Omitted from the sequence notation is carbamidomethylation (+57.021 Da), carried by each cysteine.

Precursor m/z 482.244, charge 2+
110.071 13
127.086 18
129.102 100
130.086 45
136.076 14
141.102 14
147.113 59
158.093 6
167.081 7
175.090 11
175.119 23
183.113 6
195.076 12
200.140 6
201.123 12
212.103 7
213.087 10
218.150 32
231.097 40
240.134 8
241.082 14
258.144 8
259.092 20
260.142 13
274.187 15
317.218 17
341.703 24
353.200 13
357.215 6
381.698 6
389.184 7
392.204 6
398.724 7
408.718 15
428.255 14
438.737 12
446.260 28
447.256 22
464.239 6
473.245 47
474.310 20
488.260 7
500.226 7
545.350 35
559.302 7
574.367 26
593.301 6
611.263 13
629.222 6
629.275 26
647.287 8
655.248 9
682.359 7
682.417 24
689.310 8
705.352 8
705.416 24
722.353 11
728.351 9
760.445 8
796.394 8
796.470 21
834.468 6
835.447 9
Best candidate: EEMKEVAK
Chance of being right: 99%
Modified residues: none
Chemical formula: C40H70N10O15S
Monoisotopic mass: 962.4743 Da
Bond coverage: 5 of 7
Precursor neutral mass: 962.473 Da
Residues whose order the peaks leave open: M3-K4
Ion assignments: y(1)-18 = 129.102 | y(1)-17 = 130.086 | y(1) = 147.113 | y(2)-18 = 200.140 | y(2)-17 = 201.123 | y(2) = 218.150 | a(2) = 231.097 | b(2)-18 = 241.082 | b(2) = 259.092 | y(3) = 317.218 | y(6)^2+ = 353.200 | int. KEV = 357.215 | int. EMK = 389.184 | y(7)-18^2+ = 408.718 | y(4) = 446.260

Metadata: Sampled organism(s): Homo sapiens. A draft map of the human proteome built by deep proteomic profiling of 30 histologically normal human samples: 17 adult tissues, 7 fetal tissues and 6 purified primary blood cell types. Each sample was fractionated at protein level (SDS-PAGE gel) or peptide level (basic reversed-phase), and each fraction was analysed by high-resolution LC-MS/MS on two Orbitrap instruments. Sample conditions: clinical group: histologically normal; time: adult; material: colon; extract: SDS-PAGE gel protein fractionation; method: gel fractionation, LTQ Orbitrap Elite; fraction: 11. The proteins had been digested by trypsin. The technique used to fragment the peptides was HCD.